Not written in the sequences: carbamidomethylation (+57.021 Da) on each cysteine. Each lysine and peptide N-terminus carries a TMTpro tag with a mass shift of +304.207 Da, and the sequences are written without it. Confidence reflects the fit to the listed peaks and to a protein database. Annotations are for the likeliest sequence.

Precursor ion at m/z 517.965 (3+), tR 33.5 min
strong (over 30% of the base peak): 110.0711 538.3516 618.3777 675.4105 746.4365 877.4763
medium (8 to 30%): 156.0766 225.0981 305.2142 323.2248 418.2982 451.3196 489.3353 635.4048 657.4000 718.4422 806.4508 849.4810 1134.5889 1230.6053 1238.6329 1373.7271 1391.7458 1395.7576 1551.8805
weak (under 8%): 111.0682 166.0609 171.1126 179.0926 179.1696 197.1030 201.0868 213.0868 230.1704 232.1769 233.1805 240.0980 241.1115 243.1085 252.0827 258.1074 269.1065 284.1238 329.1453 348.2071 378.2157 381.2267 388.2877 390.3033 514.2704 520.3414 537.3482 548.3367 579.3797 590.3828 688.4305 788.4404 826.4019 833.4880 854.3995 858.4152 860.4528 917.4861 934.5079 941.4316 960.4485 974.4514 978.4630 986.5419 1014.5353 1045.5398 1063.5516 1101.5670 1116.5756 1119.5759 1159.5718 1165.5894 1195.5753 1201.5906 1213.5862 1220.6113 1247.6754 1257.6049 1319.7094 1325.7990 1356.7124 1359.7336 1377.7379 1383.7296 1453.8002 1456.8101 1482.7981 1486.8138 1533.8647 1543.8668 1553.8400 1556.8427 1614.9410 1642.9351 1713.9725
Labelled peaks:
451.3196,y_1
538.3516,y_2
675.4105,y_3
806.4508,y_4
934.5079,y_5
1063.5516,y_6
1134.5889,y_7
418.2982,b_1
489.3353,b_2
618.3777,b_3
746.4365,b_4
877.4763,b_5
1014.5353,b_6
1101.5670,b_7
520.3414,y_2-H2O
657.4000,y_3-H2O
788.4404,y_4-H2O
917.4861,y_5-NH3
1045.5398,y_6-H2O
1116.5756,y_7-H2O
860.4528,b_5-NH3
390.3033,a_1
590.3828,a_3
718.4422,a_4
849.4810,a_5
986.5419,a_6
1551.8805,precursor
197.1030,int HS-CO
201.0868,int AE
225.0981,int HS
240.0980,int EQ-H2O
241.1115,int MH-CO
258.1074,int EQ
269.1065,int MH
329.1453,int AEQ
110.0711,Imm-H
305.2142,intact tag
Proposed peptides:
* IAEQMHSK, probability 99%
Modified residues: only the fixed ones | Molecular formula: C55[13C]14H116N14[15N]4O19S | Calculated monoisotopic mass: 1550.8736 Da | Intensity explained: 69% | Bonds covered: 7 of 7 | Precursor neutral mass: 1550.873 Da

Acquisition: Sample species: Rattus norvegicus. The sample: material: hippocampus; time: aged (70 weeks old at start); tmt mix: ethanol gavage and water gavage rats; fraction: 17. enzyme=trypsin. Acquisition was done on Q Exactive HF.